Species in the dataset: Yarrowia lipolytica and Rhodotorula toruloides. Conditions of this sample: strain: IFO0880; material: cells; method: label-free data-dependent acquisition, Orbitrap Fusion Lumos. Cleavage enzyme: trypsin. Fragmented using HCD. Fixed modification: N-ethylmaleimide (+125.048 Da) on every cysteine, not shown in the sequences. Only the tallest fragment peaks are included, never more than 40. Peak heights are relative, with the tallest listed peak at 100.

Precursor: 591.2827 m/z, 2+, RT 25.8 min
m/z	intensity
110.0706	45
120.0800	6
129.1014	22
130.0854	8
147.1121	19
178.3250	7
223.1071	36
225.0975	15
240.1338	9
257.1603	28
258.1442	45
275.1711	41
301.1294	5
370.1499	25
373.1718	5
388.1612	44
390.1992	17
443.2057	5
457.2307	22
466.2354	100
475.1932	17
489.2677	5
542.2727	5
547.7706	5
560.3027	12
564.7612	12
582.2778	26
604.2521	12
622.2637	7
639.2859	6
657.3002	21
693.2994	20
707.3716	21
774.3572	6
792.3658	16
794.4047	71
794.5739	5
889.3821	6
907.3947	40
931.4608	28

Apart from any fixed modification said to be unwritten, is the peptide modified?
No, nothing to report.

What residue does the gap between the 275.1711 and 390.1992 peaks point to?
The spacing of 115.0281 matches aspartate (D), whose residue mass is 115.0269.

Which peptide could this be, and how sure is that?
SYHSFAVDQK
P(correct): 99%
Not ruled out: none close

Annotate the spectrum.
y8++ (466.2354), y7 (794.4047), y2-NH3 (258.1442), immonium H (110.0706), b3 (388.1612), y2 (275.1711), b8 (907.3947), a2 (223.1071), y8 (931.4608), y2-H2O (257.1603), precursor-H2O++ (582.2778), b3-H2O (370.1499), y8-H2O++ (457.2307), y1-H2O (129.1014), y6 (707.3716), b6 (693.2994), y1 (147.1121), b4 (475.1932), y3 (390.1992), b7 (792.3658), HS internal (225.0975), y5 (560.3027), b5-H2O (604.2521), y1-NH3 (130.0854), b5 (622.2637), b7-H2O (774.3572), b8-H2O (889.3821), immonium F (120.0800), HSFA internal (443.2057), y4 (489.2677), y9++ (547.7706), y3-NH3 (373.1718), YH internal (301.1294)